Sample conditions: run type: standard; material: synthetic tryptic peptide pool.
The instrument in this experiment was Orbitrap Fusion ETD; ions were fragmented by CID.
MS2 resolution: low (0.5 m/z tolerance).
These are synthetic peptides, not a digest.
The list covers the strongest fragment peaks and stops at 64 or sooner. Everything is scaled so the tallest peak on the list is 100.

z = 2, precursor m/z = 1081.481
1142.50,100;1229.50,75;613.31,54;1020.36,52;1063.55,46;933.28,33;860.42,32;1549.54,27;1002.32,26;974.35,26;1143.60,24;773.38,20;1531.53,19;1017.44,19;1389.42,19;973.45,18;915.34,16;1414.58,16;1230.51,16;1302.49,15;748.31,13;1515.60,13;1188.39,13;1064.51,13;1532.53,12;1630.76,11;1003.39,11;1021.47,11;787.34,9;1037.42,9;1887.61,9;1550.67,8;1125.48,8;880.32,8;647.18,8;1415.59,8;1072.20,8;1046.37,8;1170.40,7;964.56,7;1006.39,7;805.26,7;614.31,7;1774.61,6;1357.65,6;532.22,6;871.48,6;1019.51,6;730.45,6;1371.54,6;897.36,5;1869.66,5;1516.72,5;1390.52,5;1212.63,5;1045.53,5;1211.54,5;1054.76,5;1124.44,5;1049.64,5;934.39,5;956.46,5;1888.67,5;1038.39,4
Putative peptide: DTWEDTGQSPANSC[Carbamidomethyl]PQIQK
Estimated probability: 99%
Mods: carbamidomethylation on C14
Molecular formula: C89H136N26O35S
Cleavages seen: 15 of 18
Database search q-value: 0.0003
Measured neutral mass: 2160.947 Da
Order not shown by the fragments: D1-T2, P15-Q16, Q18-K19
Annotation: 1142.50 y10, 1229.50 y11, 613.31 y5, 1020.36 b9, 933.28 b8, 860.42 y7, 1549.54 b14, 1002.32 b9-18, 974.35 y8, 1143.60 y10 iso1, 773.38 y6, 1531.53 b14-18, 1389.42 b13, 973.45 y17^2, 915.34 b8-18, 1414.58 y13, 1230.51 y11 iso1, 1302.49 b12, 748.31 b6, 1515.60 y14, 1188.39 b11, 1630.76 y15, 1003.39 b9-18 iso1, 1021.47 b9 iso1, 787.34 b7-18, 1887.61 b17, 1550.67 b14 iso1, 1125.48 y10-17, 880.32 y16^2, 647.18 b5, 1415.59 y13 iso1, 1170.40 b11-18, 964.56 y17-18^2, 805.26 b7, 614.31 y5 iso1, 1774.61 b16, 1357.65 y12, 532.22 b4, 871.48 y16-18^2, 1371.54 b13-18, 1869.66 b17-18, 1516.72 y14 iso1, 1390.52 b13 iso1, 1212.63 y11-17, 1045.53 y9, 1211.54 y11-18, 1124.44 y10-18, 934.39 b8 iso1, 956.46 y8-18, 1888.67 b17 iso1